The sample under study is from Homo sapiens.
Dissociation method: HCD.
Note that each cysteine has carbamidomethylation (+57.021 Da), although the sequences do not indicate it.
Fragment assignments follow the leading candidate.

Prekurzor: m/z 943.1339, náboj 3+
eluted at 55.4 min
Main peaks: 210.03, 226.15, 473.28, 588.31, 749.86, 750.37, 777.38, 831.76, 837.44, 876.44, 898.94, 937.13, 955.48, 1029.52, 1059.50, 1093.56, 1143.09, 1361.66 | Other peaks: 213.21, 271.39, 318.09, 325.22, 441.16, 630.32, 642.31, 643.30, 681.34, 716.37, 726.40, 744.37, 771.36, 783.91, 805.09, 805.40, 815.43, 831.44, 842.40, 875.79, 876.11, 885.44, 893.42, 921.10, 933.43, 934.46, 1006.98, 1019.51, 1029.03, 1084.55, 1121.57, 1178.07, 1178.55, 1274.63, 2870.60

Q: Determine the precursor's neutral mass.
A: The value is 2826.380 Da, the product of (m/z − 1.00728) and 3.

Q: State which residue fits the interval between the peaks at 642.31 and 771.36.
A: The match is glutamate (E): gap 129.05, residue mass 129.04.

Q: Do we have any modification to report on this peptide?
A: Yes. What should be reported: deamidation on N21.

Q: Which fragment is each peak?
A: 473.28 y4; 588.31 y5; 716.37 y6; 815.43 y7; 1059.50 y9; 1274.63 y11; 1361.66 y12; 681.34 y12++; 749.86 y13++; 842.40 y15++; 898.94 y16++; 955.48 y17++; 1029.03 y18++; 1093.56 y19++; 1143.09 y20++; 837.44 y22+++; 318.09 b3; 642.31 b6; 771.36 b7; 777.38 b14++; 1006.98 b18++; 1178.07 b21++; 1084.55 y19-H2O++; 876.44 b16-NH3++; 937.13 p-H2O+++; 226.15 int(PK); 325.22 int(PKV)

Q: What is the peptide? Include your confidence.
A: SDDPKVEFLLNAHSSKDEVQN[+0.9840]AVQR
Chance of being right: 0.98